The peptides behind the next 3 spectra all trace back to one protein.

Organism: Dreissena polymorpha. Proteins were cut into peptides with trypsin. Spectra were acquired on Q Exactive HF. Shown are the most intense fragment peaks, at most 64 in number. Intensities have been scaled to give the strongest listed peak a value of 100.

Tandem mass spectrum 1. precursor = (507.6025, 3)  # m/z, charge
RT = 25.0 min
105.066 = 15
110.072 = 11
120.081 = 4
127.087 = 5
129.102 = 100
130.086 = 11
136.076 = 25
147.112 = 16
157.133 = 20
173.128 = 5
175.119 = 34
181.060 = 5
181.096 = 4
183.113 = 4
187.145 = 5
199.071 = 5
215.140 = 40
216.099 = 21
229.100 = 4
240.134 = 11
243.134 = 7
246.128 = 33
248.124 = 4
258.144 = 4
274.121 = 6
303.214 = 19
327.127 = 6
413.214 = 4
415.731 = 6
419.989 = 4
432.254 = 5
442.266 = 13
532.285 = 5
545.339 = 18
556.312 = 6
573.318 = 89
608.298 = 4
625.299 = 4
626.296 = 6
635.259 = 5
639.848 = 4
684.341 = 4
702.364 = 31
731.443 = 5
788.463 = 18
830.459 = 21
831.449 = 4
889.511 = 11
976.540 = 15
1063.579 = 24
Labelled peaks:
- y1 +R, 175.119
- y2 +K, 303.214
- y3 +E, 432.254
- y4 +L, 545.339
- y6 +SV, 731.443
- y7 +G, 788.463
- y8 +T, 889.511
- y9 +S, 976.540
- y10 +S, 1063.579
- y10²⁺, 532.285
- b2 +LE, 243.134
- a2, 215.140
Best match: LESQSSTGSVLEKR, probability 99%

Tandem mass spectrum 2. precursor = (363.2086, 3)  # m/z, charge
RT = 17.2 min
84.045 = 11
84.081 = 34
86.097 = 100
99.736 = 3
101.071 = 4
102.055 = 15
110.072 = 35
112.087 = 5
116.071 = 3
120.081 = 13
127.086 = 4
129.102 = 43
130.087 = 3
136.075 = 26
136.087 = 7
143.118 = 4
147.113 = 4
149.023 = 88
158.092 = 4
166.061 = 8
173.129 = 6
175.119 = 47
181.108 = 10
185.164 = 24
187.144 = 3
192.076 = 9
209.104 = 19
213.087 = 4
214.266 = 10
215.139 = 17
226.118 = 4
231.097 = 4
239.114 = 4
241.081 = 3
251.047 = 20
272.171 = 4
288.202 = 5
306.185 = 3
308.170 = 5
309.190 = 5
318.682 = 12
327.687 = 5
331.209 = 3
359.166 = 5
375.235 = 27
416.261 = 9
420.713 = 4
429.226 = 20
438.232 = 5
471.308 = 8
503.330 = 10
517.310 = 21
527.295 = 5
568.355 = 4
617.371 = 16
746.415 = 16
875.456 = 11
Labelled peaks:
- y1 +R, 175.119
- y2 +L, 288.202
- y3 +S, 375.235
- y4 +K, 503.330
- y5 +N, 617.371
- y5²⁺, 309.190
- y6 +E, 746.415
- y7 +E, 875.456
- y7²⁺, 438.232
- y1-NH3, 158.092
- y7-H2O²⁺, 429.226
- a2, 185.164
- immonium E-H2O, 84.045
- immonium K-NH3, 84.081
- immonium L/I, 86.097
- immonium E, 102.055
- immonium R-NH3, 112.087
Best match: VIEENKSLR, probability 99%

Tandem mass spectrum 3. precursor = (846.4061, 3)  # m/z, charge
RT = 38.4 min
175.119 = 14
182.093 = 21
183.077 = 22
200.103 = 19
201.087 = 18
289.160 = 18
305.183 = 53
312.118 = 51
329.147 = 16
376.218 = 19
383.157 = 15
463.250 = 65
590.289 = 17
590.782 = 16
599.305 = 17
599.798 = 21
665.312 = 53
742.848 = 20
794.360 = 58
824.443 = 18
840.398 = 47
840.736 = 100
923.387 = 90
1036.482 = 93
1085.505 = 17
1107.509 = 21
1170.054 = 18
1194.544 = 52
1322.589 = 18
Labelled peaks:
- y3 +SAK, 305.183
- y4 +A, 376.218
- y5 +S, 463.250
- y7 +SD, 665.312
- y8 +E, 794.360
- y9 +E, 923.387
- y10 +L, 1036.482
- y11 +A, 1107.509
- y12 +S, 1194.544
- y13 +Q, 1322.589
- b2 +QA, 200.103
- b3 +E, 329.147
- b2-H2O, 182.093
- b2-NH3, 183.077
- b3-NH3, 312.118
- b4-NH3, 383.157
- b10-NH3, 1085.505
- b11-H2O²⁺, 599.305
- b11-NH3²⁺, 599.798
- b14-NH3²⁺, 742.848
- parent-H2O³⁺, 840.398
- parent-NH3³⁺, 840.736
- int AE, 201.087
Best match: QAEAESSRDKLQSALEESDSASAK, probability 99%

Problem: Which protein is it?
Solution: Uncharacterized protein (DPMN_088340, A0A9D4QX75).

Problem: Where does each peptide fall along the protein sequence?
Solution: VIEENKSLR (334-342), LESQSSTGSVLEKR (403-416), QAEAESSRDKLQSALEESDSASAK (717-740).

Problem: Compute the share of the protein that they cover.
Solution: The peptides include 47 of the 955 residues of the protein (5%).